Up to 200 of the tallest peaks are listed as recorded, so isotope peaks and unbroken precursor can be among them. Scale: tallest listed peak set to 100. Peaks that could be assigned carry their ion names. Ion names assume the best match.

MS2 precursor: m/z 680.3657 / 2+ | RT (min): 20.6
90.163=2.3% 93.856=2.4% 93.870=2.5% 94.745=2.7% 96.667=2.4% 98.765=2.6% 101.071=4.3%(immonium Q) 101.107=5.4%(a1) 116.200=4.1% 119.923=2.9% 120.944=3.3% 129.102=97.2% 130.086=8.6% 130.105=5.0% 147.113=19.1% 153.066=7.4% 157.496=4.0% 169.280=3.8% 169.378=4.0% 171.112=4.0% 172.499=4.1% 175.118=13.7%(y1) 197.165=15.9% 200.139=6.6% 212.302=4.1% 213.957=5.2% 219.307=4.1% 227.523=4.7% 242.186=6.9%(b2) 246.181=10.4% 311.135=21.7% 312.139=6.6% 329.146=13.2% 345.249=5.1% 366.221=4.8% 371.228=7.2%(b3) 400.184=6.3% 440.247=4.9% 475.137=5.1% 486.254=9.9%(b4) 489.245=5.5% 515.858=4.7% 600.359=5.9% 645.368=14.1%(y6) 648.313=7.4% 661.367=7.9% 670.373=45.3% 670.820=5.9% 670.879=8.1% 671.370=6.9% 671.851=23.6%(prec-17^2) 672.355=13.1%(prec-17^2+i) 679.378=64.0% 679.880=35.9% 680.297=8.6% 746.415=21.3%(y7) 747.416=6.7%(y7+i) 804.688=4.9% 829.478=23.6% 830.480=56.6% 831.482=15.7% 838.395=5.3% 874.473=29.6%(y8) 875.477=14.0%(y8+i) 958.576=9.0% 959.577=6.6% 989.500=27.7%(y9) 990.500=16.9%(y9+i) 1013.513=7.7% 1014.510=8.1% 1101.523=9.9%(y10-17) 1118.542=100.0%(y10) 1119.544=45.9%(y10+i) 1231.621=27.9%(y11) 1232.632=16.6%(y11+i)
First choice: KIEDQTNGTVVR (confidence 99%)
Modifications: none
Elemental formula: C56H98N18O21
Precursor mass error: +1.1 ppm
Cleavages seen: 7 of 11
Measured neutral mass: 1358.717 Da

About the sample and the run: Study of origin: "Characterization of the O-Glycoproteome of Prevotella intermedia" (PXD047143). The sample is from Prevotella intermedia ATCC 25611 = DSM 20706. Conditions of this sample: strain: ATCC 25611. Protease: trypsin. The mass spectrometer was Orbitrap Fusion Lumos.